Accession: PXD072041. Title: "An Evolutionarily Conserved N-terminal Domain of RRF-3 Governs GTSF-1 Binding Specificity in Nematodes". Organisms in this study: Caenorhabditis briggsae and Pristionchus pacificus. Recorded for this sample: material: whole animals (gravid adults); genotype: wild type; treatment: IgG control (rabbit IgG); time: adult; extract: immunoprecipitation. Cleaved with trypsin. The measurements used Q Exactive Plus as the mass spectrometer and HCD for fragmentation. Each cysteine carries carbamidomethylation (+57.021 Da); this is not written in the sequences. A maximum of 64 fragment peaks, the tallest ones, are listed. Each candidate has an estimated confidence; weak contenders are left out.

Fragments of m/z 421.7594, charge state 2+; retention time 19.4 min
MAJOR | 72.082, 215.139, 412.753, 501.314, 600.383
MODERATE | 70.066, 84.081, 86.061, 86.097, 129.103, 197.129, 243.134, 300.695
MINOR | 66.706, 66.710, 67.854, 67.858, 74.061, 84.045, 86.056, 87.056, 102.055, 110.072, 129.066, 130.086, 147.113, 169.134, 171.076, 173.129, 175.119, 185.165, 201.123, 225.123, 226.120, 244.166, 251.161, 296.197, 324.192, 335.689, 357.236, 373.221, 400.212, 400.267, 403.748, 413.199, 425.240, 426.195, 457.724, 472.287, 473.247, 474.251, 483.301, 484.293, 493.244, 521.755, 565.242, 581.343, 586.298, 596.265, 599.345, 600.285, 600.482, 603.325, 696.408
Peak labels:
412.75 → parent-H2O^2
215.14 → a2
600.38 → y5
72.08 → Imm-V
501.31 → y4
300.70 → y5^2
86.10 → Imm-L/I
243.13 → b2
129.10 → y1-H2O
84.08 → Imm-K-NH3
70.07 → Imm-P
244.17 → y2
225.12 → b2-H2O
400.27 → y3
357.24 → y6^2
102.06 → a1
581.34 → b5-H2O
251.16 → y4^2
147.11 → y1
324.19 → b3-H2O
84.05 → Imm-E-H2O
201.12 → internal-VT
74.06 → Imm-T
696.41 → b6
425.24 → b4-H2O
130.09 → y1-NH3
484.29 → y4-NH3
483.30 → y4-H2O
173.13 → internal-VT-CO
Peptide call: EIVTRPK (confidence 0.99)
Chemical formula: C37H67N11O11 | Precursor error: +2.5 ppm | Matched intensity: 75% | Cleavages seen: 6 of 6 | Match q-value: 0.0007 | Source protein: pyruvate carboxylase (WBGene00118450, A0A2A6BWF1) | Position in protein: 1746-1752 | Protein's organism: Pristionchus pacificus | Neutral mass: 841.504 Da | Residues the ladder does not order: none